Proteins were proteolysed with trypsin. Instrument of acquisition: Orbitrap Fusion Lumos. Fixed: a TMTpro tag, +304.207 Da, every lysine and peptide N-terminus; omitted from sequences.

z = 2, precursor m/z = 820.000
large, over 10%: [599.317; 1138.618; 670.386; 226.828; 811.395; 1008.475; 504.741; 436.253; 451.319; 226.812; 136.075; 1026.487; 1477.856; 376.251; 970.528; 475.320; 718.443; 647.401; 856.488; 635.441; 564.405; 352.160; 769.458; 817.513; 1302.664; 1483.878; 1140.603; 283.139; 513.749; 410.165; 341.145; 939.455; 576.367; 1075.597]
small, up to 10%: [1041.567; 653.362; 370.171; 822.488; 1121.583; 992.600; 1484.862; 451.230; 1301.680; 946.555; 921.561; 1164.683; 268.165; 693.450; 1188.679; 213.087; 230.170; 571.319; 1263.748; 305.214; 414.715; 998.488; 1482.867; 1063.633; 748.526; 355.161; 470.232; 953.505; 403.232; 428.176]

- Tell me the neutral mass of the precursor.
  Taking the proton mass 1.00728 off the m/z and then multiplying by 2 gives 1637.985 Da.

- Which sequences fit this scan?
  1. AVTAAVEELK (high, 99%)

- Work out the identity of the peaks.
  451.319 [y(1)], 376.251 [b(1)], 475.320 [b(2)], 718.443 [b(5)], 647.401 [b(4)], 564.405 [y(2)], 817.513 [b(6)], 576.367 [b(3)], 1075.597 [b(8)], 822.488 [y(4)], 992.600 [y(6)], 946.555 [b(7)], 921.561 [y(5)], 1164.683 [y(8)], 693.450 [y(3)], 1188.679 [b(9)], 1263.748 [y(9)], 305.214 [tag ion], 1063.633 [y(7)]

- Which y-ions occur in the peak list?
  y1, y2, y3, y4, y5, y6, y7, y8 and y9.

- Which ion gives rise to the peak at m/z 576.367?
  Peak m/z 576.367 -> b(3): the first 3 residues (AVT), charge 1+.

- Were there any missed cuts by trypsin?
  No missed cleavages.

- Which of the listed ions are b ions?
  b1, b2, b3, b4, b5, b6, b7, b8 and b9.